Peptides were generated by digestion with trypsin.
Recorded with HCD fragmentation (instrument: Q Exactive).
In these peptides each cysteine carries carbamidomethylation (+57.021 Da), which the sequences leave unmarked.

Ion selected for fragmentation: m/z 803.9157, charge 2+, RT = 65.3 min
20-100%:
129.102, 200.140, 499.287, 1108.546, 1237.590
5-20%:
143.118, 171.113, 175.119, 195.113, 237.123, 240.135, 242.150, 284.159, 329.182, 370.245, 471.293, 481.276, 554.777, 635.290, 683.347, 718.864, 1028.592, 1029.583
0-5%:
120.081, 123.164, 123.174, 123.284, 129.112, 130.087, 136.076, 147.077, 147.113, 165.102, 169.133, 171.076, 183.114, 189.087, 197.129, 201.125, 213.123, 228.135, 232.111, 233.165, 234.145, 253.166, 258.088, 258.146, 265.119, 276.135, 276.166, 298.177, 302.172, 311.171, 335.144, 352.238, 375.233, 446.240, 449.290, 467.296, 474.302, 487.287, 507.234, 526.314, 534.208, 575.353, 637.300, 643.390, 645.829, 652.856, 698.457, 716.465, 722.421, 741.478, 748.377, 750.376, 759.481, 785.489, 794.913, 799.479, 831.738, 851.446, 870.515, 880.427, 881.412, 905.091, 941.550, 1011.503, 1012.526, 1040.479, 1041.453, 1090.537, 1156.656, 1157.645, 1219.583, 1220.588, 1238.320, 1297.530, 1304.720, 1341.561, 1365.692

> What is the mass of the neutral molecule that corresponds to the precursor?
The value is 1605.817 Da, the product of (m/z − 1.00728) and 2.

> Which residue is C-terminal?
Arginine (R).

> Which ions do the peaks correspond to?
175.119 y1 | 276.166 y2 | 375.233 y3 | 474.302 y4 | 575.353 y5 | 722.421 y6 | 1011.503 y8 | 1108.546 y9 | 554.777 y9^2+ | 1237.590 y10 | 1365.692 y11 | 683.347 y11^2+ | 718.864 y12^2+ | 171.113 b2 | 242.150 b3 | 370.245 b4 | 499.287 b5 | 1090.537 y9-H2O | 1219.583 y10-H2O | 352.238 b4-H2O | 481.276 b5-H2O | 143.118 a2 | 471.293 a5 | 794.913 precursor-H2O^2+ | 183.114 internal TV-H2O | 200.140 internal AK | 201.125 internal TV | 240.135 internal KE-H2O | 258.146 internal KE | 311.171 internal AKE-H2O | 329.182 internal AKE | 120.081 immonium F | 129.112 immonium R | 1220.588 y10-H2O isotope

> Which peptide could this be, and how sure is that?
GLAKEPCEFTVVTR
ID confidence: 99%

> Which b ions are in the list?
b2, b3, b4 and b5.

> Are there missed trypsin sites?
1 found, after K4.

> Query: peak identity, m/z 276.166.
It is y2 at m/z 276.166: the last 2 residues (TR), charge 1+.

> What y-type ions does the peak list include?
y1, y2, y3, y4, y5, y6, y8, y9, y10, y11 and y12.